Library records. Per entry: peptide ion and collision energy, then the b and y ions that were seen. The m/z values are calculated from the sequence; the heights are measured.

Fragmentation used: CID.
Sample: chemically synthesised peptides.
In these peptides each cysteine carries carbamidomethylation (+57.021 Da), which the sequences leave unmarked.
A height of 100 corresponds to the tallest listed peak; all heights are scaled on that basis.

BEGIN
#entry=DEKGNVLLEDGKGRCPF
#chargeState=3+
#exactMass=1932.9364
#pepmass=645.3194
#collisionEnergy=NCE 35
mz	relative abundance	Ion
187.090	1	b3++
245.077	2	b2
263.139	7	y2
290.139	1	y4++
322.156	1	b6++
373.172	1	b3
378.698	1	b7++
382.697	2	y6++
411.208	24	y7++
423.170	4	y3
430.193	3	b4
435.240	1	b8++
468.721	8	y8++
533.243	5	y9++
544.236	5	b5
557.275	3	b10++
579.271	6	y4
585.786	5	b11++
589.785	18	y10++
636.292	69	y5
646.327	1	y11++
678.344	2	b13++
695.861	9	y12++
752.882	12	y13++
756.389	7	b7
756.394	7	b14++
764.387	4	y6
781.393	100	y14++
821.409	11	y7
836.410	12	b15++
845.441	31	y15++
869.473	8	b8
884.936	6	b16++
936.436	10	y8
998.515	4	b9
1065.478	4	y9
1113.542	5	b10
1170.564	1	b11
1178.562	2	y10
1291.646	1	y11
1390.715	1	y12
END

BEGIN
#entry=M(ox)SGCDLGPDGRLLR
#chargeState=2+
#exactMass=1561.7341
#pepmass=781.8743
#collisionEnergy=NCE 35
mz	relative abundance	Ion
235.075	3	b2
288.203	4	y2
292.096	1	b3
401.287	5	y3
442.259	2	y8++
452.127	4	b4
498.801	95	y9++
556.315	6	y10++
557.388	4	y4
567.154	24	b5
614.410	100	y5
636.330	6	y11++
638.276	1	b12++
664.841	6	y12++
680.238	13	b6
694.818	5	b13++
708.357	11	y13++
729.437	2	y6
737.259	16	b7
826.489	4	y7
834.312	1	b8
883.511	5	y8
949.339	36	b9
996.595	35	y9
1006.360	4	b10
1111.622	1	y10
1162.462	3	b11
1271.652	1	y11
1275.546	5	b12
1328.674	1	y12
1388.630	11	b13
1415.706	2	y13
END

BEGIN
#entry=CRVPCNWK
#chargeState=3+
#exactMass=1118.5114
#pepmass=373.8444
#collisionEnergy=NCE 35
mz	relative abundance	Ion
147.113	4	y1
159.073	5	b2++
167.100	1	y2++
208.607	7	b3++
224.121	1	y3++
257.134	5	b4++
304.136	1	y4++
317.139	19	b2
333.192	7	y2
337.149	14	b5++
352.663	100	y5++
394.171	6	b6++
402.197	5	y6++
416.207	54	b3
447.235	29	y3
480.248	8	y7++
487.210	12	b7++
513.260	3	b4
607.266	16	y4
673.291	1	b5
704.318	21	y5
787.334	2	b6
803.387	1	y6
END

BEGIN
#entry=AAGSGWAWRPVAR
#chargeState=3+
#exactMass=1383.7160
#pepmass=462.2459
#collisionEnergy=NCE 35
mz	relative abundance	Ion
143.081	5	b2
173.116	1	y3++
175.119	1	y1
200.103	1	b3
246.156	1	y2
287.135	1	b4
299.693	1	y5++
344.156	1	b5
345.224	1	y3
392.732	2	y6++
428.251	2	y7++
442.277	7	y4
472.230	2	b9++
521.291	4	y8++
549.801	7	y9++
570.291	1	b11++
593.317	4	y10++
598.378	1	y5
601.273	1	b7
605.809	1	b12++
621.828	100	y11++
657.347	6	y12++
784.458	1	y6
787.352	1	b8
END

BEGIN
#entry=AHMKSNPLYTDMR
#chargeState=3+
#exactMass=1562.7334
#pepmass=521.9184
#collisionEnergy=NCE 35
mz	relative abundance	Ion
170.576	1	b3++
175.119	4	y1
209.103	13	b2
211.097	3	y3++
278.139	1	b5++
306.159	93	y2
335.160	1	b6++
340.144	5	b3
343.152	3	y5++
383.687	8	b7++
421.186	6	y3
440.229	48	b8++
448.221	11	y7++
468.239	3	b4
505.242	4	y8++
521.761	1	b9++
522.234	1	y4
555.271	1	b5
572.284	8	b10++
612.806	16	y10++
629.798	100	b11++
669.314	14	b6
678.326	36	y11++
685.297	83	y5
695.318	3	b12++
746.855	1	y12++
766.366	1	b7
798.381	3	y6
879.451	3	b8
895.434	2	y7
1042.514	1	b9
1096.509	1	y9
1143.562	1	b10
END

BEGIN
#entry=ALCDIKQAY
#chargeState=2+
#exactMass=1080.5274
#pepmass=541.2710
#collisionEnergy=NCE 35
mz	relative abundance	Ion
182.081	34	y1
185.128	8	b2
253.118	11	y2
255.140	1	y4++
345.159	16	b3
351.186	1	b6++
369.195	1	y6++
381.177	5	y3
415.215	12	b7++
449.210	89	y7++
450.734	50	b8++
460.186	12	b4
505.752	6	y8++
509.272	34	y4
573.270	32	b5
622.356	12	y5
701.365	7	b6
737.383	33	y6
829.424	23	b7
897.413	41	y7
900.461	100	b8
1010.498	1	y8
END

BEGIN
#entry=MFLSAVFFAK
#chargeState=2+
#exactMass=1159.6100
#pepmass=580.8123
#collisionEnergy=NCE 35
mz	relative abundance	Ion
218.150	1	y2
279.116	36	b2
306.181	1	y5++
365.218	6	y3
385.216	1	y7++
392.200	20	b3
441.758	2	y8++
479.232	6	b4
512.287	16	y4
515.292	2	y9++
550.269	7	b5
611.355	19	y5
649.338	7	b6
682.392	18	y6
769.424	60	y7
796.406	4	b7
882.508	100	y8
943.475	2	b8
1014.512	2	b9
1029.577	13	y9
END

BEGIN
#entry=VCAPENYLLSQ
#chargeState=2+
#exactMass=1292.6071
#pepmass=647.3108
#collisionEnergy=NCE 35
mz	relative abundance	Ion
234.108	32	y2
260.106	3	b2
331.143	17	b3
347.193	20	y3
428.196	1	b4
460.277	57	y4
557.239	9	b5
623.340	29	y5
671.282	22	b6
737.383	11	y6
834.345	70	b7
866.425	1	y7
947.429	46	b8
963.478	36	y8
1034.515	3	y9
1060.513	100	b9
1147.545	28	b10
1194.546	1	y10
END

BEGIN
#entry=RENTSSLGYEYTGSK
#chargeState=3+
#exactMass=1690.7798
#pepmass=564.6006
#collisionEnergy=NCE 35
mz	relative abundance	Ion
200.601	1	b3++
234.145	2	y2
251.124	1	b4++
278.142	1	y5++
286.151	2	b2
291.166	14	y3
294.640	2	b5++
338.156	2	b6++
342.664	2	y6++
392.214	13	y4
394.698	17	b7++
400.194	3	b3
423.209	43	b8++
424.195	27	y7++
452.706	20	y8++
501.242	6	b4
504.741	42	b9++
509.248	21	y9++
552.764	100	y10++
555.277	81	y5
569.262	1	b10++
588.274	11	b5
646.804	3	y12++
650.794	24	b11++
675.306	29	b6
684.320	46	y6
701.318	28	b12++
768.347	1	y14++
773.344	19	b14++
788.390	24	b7
845.411	26	b8
847.383	41	y7
904.405	64	y8
1008.474	2	b9
1017.489	1	y9
1104.521	3	y10
1137.517	1	b10
1191.553	1	y11
1300.580	1	b11
END

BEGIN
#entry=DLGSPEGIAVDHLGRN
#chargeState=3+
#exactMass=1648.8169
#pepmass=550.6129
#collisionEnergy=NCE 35
mz	relative abundance	Ion
229.118	13	b2
230.137	2	y4++
286.140	3	b3
289.162	1	y2
298.667	1	y5++
346.183	1	y3
356.180	1	y6++
373.172	14	b4
405.714	1	y7++
441.233	2	y8++
459.267	1	y4
470.225	1	b5
497.775	1	y9++
526.286	3	y10++
590.807	1	y11++
596.286	1	b12++
596.326	1	y5
599.267	1	b6
639.333	57	y12++
652.828	1	b13++
656.289	1	b7
681.338	1	b14++
682.849	9	y13++
711.353	100	y6
711.360	100	y14++
759.389	3	b15++
767.902	1	y15++
769.373	1	b8
810.422	1	y7
840.410	1	b9
881.459	1	y8
994.543	1	y9
1051.564	1	y10
1054.505	1	b11
END

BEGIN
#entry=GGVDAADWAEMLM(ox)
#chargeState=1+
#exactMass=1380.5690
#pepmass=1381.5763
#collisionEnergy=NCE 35
mz	relative abundance	Ion
400.183	1	b5
410.178	1	y3
471.220	1	b6
539.220	2	y4
586.247	4	b7
610.258	5	y5
772.326	13	b8
796.337	13	y6
843.363	17	b9
911.364	6	y7
972.406	36	b10
982.401	3	y8
1053.438	3	y9
1103.446	58	b11
1168.465	3	y10
1216.530	100	b12
1267.533	1	y11
1324.555	1	y12
END

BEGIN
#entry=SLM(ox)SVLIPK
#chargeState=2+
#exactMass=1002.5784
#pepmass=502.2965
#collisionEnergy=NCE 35
mz	relative abundance	Ion
147.113	2	y1
201.123	22	b2
235.670	1	y4++
244.166	100	y2
285.205	1	y5++
348.159	13	b3
357.250	44	y3
402.238	83	y7++
435.191	3	b4
458.780	5	y8++
470.334	32	y4
534.259	9	b5
569.402	7	y5
647.343	34	b6
656.434	60	y6
760.427	77	b7
803.470	85	y7
857.480	3	b8
END

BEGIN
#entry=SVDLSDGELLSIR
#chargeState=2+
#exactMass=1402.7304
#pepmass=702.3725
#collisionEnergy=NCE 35
mz	relative abundance	Ion
288.203	15	y2
302.135	24	b3
375.235	100	y3
394.237	1	y7++
415.219	14	b4
488.319	47	y4
495.267	1	y9++
502.251	14	b5
551.809	2	y10++
601.403	36	y5
609.322	20	y11++
617.278	16	b6
658.856	1	y12++
674.299	11	b7
730.446	12	y6
787.467	41	y7
803.342	16	b8
902.494	51	y8
916.426	21	b9
989.526	94	y9
1029.510	53	b10
1102.610	17	y10
1116.542	12	b11
1217.637	35	y11
1229.626	6	b12
END

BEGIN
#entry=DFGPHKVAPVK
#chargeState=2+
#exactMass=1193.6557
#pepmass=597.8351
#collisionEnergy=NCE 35
mz	relative abundance	Ion
246.181	1	y2
257.173	1	y5++
263.103	1	b2
277.622	1	b5++
320.124	1	b3
321.221	1	y6++
341.669	1	b6++
343.234	11	y3
389.750	6	y7++
391.203	1	b7++
414.271	7	y4
417.177	1	b4
426.722	1	b8++
438.277	8	y8++
466.787	29	y9++
475.248	3	b9++
513.340	7	y5
524.782	9	b10++
540.322	100	y10++
554.236	3	b5
641.434	7	y6
682.331	5	b6
778.493	2	y7
781.399	5	b7
852.436	19	b8
875.546	3	y8
932.568	4	y9
949.489	1	b9
1048.557	14	b10
1079.636	1	y10
END